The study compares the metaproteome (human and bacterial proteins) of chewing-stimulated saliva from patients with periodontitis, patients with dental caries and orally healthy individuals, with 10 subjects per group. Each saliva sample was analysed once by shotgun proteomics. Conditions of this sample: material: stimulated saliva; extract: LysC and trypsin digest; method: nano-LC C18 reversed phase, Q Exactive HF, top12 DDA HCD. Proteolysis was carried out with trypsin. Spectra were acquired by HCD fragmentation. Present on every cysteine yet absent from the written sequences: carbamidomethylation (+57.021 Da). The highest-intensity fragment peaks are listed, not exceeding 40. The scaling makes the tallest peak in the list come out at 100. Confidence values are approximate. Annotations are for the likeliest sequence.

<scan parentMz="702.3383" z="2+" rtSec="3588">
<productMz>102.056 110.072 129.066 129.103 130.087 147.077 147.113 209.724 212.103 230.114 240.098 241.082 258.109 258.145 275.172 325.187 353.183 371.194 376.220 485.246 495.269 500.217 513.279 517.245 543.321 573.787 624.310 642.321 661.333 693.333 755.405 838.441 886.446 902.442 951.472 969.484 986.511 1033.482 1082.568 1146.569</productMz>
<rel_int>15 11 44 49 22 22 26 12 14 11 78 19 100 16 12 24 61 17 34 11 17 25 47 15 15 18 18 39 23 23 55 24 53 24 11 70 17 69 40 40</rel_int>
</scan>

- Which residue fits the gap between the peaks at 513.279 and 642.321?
  Observed 129.042, residue mass 129.043, matched to glutamate (E).

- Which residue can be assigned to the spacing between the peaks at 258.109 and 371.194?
  Subtraction gives 113.085, which matches the residue mass of leucine or isoleucine (L/I) (113.084).

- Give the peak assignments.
  147.113 → y1 +K
275.172 → y2 +Q
376.220 → y3 +T
513.279 → y4 +H
642.321 → y5 +E
755.405 → y6 +L
886.446 → y7 +M
1033.482 → y8 +M(+15.99)
517.245 → y8++
1146.569 → y9 +I
573.787 → y9++
258.109 → b2 +EQ
371.194 → b3 +I
129.103 → y1-H2O
130.087 → y1-NH3
258.145 → y2-NH3
495.269 → y4-H2O
624.310 → y5-H2O
969.484 → y8-CH4SO
485.246 → y8-CH4SO++
1082.568 → y9-CH4SO
240.098 → b2-H2O
241.082 → b2-NH3
353.183 → b3-H2O
500.217 → b4-H2O
102.056 → a1
230.114 → a2
693.333 → prec-H2O++
110.072 → H immonium

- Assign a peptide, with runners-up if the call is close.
  EQIM(+15.99)MLEHTQK (95%)